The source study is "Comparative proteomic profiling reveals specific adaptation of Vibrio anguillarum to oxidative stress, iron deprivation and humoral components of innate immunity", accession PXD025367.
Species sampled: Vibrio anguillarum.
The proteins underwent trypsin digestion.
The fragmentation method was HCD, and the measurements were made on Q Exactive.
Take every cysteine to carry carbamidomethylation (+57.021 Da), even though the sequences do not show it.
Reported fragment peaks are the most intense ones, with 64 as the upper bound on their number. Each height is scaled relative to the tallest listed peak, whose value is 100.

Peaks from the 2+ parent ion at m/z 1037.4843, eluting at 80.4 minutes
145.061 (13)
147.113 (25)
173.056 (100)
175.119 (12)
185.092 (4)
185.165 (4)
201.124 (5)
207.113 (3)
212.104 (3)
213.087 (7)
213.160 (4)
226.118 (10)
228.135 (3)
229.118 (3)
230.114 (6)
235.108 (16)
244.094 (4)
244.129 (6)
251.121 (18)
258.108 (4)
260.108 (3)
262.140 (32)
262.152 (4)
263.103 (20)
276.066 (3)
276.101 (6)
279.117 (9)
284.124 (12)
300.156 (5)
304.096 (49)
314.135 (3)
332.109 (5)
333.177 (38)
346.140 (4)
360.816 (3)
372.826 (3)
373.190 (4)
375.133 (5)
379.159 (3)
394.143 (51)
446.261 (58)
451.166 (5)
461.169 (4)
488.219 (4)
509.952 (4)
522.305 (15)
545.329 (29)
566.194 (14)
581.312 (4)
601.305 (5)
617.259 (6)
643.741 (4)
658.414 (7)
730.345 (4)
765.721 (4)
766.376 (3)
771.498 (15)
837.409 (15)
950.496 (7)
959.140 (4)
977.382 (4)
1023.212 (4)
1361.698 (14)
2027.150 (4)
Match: (+43.01)-EMFDFSEDCVLLVLADK
Estimated probability: 90%
Mods: carbamylation on the N-terminus; Elemental formula: C91H140N20O31S2; Calculated monoisotopic mass: 2072.9435 Da; Precursor mass error: +5.1 ppm; Bond coverage: 12 of 16; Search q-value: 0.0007; Neutral mass: 2072.954 Da
Identified fragments:
  145.061 a1
  147.113 y1
  173.056 b1
  185.165 VL-CO internal
  207.113 FS-CO internal
  213.160 VL internal
  235.108 FS internal
  244.129 y2-H2O
  251.121 MF-CO internal
  260.108 CV internal
  262.140 y2
  263.103 FD internal
  276.066 DC internal
  276.101 a2
  279.117 MF internal
  300.156 LAD internal
  304.096 b2
  332.109 SED internal
  333.177 y3
  373.190 CVL internal
  375.133 DCV internal
  394.143 MFD internal
  446.261 y4
  451.166 b3
  488.219 DCVL internal
  545.329 y5
  566.194 b4
  658.414 y6
  771.498 y7
  1361.698 y12